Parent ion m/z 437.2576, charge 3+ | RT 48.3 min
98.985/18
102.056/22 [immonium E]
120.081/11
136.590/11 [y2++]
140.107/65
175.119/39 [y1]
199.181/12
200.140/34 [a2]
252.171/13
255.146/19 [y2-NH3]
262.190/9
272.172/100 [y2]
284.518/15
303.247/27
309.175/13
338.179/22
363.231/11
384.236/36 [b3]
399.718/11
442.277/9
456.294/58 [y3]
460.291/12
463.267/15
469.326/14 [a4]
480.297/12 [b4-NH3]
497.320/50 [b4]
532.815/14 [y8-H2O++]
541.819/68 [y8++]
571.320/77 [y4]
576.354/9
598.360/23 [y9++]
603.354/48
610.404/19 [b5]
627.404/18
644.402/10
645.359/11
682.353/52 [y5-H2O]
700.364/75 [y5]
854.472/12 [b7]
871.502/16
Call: NIRLIEDK[+56.0262]PR (90%)
Modifications: propionylation on K8; Matched intensity: 66%; Protein match: Serine/arginine-rich splicing factor 6 (SRSF6, Q13247); Location: 175-184; Observed mass: 1308.751 Da

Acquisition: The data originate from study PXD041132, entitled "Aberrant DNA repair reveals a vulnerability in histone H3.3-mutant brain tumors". organism=Homo sapiens. Digestion was done with trypsin. The instrument in this experiment was Q Exactive HF; ions were fragmented by HCD.